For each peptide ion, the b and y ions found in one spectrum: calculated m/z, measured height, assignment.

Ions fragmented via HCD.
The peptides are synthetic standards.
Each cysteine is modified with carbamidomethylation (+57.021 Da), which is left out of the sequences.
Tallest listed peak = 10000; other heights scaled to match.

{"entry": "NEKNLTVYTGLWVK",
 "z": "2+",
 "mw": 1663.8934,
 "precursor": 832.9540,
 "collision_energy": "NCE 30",
 "peaks": [[147.113, 3899, "y1"], [244.093, 3799, "b2"], [246.181, 4299, "y2"], [372.188, 2400, "b3"], [432.261, 5801, "y3"], [481.751, 300, "b8^2"], [486.231, 5498, "b4"], [532.275, 1500, "b9^2"], [545.345, 1000, "y4"], [599.315, 3999, "b5"], [602.366, 3000, "y5"], [617.327, 1500, "b11^2"], [700.362, 1300, "b6"], [703.414, 4600, "y6"], [710.367, 1100, "b12^2"], [711.411, 5200, "y12^2"], [759.901, 500, "b13^2"], [775.932, 600, "y13^2"], [799.431, 1400, "b7"], [866.477, 7998, "y7"], [965.545, 4099, "y8"], [1063.542, 700, "b9"], [1066.593, 10000, "y9"], [1120.563, 1100, "b10"], [1179.677, 5601, "y10"], [1233.647, 1899, "b11"], [1293.720, 8501, "y11"], [1421.815, 1200, "y12"], [1518.795, 300, "b13"]]}

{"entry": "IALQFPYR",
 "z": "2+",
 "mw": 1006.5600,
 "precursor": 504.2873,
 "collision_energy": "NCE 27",
 "peaks": [[175.119, 600, "y1"], [185.128, 6699, "b2"], [298.213, 1300, "b3"], [338.182, 200, "y2"], [355.685, 500, "y5^2"], [412.227, 1899, "y6^2"], [426.271, 600, "b4"], [435.235, 4500, "y3"], [447.745, 200, "y7^2"], [573.340, 300, "b5"], [582.303, 10000, "y4"], [710.362, 7402, "y5"], [823.446, 7900, "y6"], [833.456, 400, "b7"], [894.483, 5098, "y7"]]}

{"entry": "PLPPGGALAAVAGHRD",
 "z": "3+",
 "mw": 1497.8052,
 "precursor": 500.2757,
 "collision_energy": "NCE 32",
 "peaks": [[134.045, 400, "y1"], [211.144, 1801, "b2"], [214.106, 100, "y3^2"], [242.617, 300, "y4^2"], [278.135, 1200, "y5^2"], [290.146, 200, "y2"], [327.670, 900, "y6^2"], [363.188, 400, "y7^2"], [398.707, 200, "y8^2"], [427.205, 500, "y3"], [484.226, 3000, "y4"], [519.293, 200, "b6"], [547.789, 400, "y12^2"], [555.263, 5000, "y5"], [590.330, 900, "b7"], [596.315, 3601, "y13^2"], [644.841, 10000, "y14^2"], [654.332, 1500, "y6"], [703.414, 300, "b8"], [725.369, 1300, "y7"], [774.451, 300, "b9"], [796.406, 900, "y8"], [845.488, 400, "b10"], [909.490, 300, "y9"], [1037.549, 100, "y11"], [1094.570, 300, "y12"], [1191.623, 300, "y13"]]}